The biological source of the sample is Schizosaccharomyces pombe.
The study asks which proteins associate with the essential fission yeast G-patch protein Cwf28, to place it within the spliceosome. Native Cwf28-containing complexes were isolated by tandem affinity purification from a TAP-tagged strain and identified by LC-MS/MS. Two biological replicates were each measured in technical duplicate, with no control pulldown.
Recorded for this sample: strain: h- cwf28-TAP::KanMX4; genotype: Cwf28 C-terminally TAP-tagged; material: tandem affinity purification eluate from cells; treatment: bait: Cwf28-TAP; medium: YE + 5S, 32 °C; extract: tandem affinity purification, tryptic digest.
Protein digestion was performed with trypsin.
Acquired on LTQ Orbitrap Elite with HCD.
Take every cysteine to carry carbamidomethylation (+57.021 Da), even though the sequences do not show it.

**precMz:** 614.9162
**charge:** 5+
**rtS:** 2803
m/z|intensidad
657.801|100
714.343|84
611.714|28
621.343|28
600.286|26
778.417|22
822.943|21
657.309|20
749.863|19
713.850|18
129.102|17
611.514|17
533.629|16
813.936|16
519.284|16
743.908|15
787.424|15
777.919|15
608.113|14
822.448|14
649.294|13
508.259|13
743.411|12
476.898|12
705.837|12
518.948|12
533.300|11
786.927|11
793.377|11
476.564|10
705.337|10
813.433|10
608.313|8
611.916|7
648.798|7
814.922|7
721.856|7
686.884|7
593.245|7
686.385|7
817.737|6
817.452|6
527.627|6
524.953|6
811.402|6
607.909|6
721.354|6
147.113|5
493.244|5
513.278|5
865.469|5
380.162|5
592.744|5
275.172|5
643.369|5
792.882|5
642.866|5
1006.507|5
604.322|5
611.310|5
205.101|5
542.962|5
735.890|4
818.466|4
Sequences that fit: {"KTMFLPVKPLESNSALN[Deamidated]SQNEHTEVQK": 0.70, "KTMFLPVKPLESN[Deamidated]SALNSQNEHTEVQK": 0.05, "KTMFLPVKPLESNSALNSQ[Deamidated]NEHTEVQK": 0.05, "KTMFLPVKPLESNSALNSQN[Deamidated]EHTEVQK": 0.05}
Protein's organism: Schizosaccharomyces pombe
Neutral mass: 3069.545 Da
Annotation for the leading candidate: y1-H2O (129.102); y1 (147.113); y2 (275.172); int TMF (380.162); y12^3+ (476.564); y12^3+ M+1 (476.898); b4 (508.259); b14^3+ (524.953); y10^2+ (600.286); precursor-H2O^5+ (611.310); precursor-NH3^5+ (611.514); precursor-NH3^5+ M+1 (611.714); precursor-NH3^5+ M+2 (611.916); b5 (621.343); b11^2+ (642.866); b11^2+ M+1 (643.369); y11-H2O^2+ (648.798); y11-NH3^2+ (649.294); y11^2+ (657.801); b12^2+ (686.385); b12^2+ M+1 (686.884); y12-H2O^2+ (705.337); y12-NH3^2+ (705.837); y12^2+ (714.343); b13^2+ (743.411); b13^2+ M+1 (743.908); y13^2+ (749.863); b14-H2O^2+ (777.919); b14-NH3^2+ (778.417); b14^2+ (786.927); b14^2+ M+1 (787.424); y14^2+ (793.377); b15-H2O^2+ (813.433); b15-NH3^2+ (813.936); b15^2+ (822.448); b15^2+ M+1 (822.943)